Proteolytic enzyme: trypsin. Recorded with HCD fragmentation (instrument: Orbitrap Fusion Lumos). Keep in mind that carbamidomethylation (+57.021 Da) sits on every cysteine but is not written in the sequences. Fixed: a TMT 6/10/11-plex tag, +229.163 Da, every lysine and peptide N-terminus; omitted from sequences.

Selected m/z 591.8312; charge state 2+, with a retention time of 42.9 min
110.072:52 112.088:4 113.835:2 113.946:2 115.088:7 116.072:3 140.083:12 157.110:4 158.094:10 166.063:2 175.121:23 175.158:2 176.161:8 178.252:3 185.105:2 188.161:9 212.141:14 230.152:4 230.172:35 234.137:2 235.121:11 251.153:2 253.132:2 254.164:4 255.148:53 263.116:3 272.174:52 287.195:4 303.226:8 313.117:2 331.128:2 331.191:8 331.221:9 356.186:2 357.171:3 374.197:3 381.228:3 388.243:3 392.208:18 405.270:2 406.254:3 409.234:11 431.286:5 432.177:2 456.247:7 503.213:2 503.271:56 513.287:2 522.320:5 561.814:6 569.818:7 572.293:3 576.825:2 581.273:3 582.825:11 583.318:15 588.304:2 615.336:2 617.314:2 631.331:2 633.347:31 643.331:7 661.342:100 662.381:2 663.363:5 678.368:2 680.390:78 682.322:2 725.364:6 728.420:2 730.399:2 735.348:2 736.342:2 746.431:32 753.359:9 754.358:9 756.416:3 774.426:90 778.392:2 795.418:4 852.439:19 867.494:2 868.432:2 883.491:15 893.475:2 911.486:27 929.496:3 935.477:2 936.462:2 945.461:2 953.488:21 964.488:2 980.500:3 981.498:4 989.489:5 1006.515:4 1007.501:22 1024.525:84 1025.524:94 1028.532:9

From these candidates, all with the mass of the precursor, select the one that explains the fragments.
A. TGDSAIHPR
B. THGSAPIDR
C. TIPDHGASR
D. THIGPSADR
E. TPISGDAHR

A: TGDSAIHPR. For the b and y ions, the match counts are 14 for A, 3 for B, 3 for C, 3 for D and 3 for E.

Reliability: 0.99
Fragment matches: 110.072: imm. H; 112.088: imm. R-NH3; 157.110: y1-H2O; 158.094: y1-NH3; 175.121: y1; 230.172: intact tag; 235.121: internal HP; 251.153: internal IH; 254.164: y2-H2O; 255.148: y2-NH3; 272.174: y2; 303.226: a1; 331.128: internal GDSA; 331.221: b1; 388.243: b2; 392.208: y3-NH3; 409.234: y3; 456.247: b7²⁺; 503.271: b3; 522.320: y4; 572.293: b4-H2O; 582.825: precursor-H2O²⁺; 583.318: precursor-NH3²⁺; 633.347: a5; 643.331: b5-H2O; 661.342: b5; 662.381: y6-H2O; 663.363: y6-NH3; 680.390: y6; 746.431: a6; 756.416: b6-H2O; 774.426: b6; 778.392: y7-NH3; 795.418: y7; 852.439: y8; 883.491: a7; 893.475: b7-H2O; 911.486: b7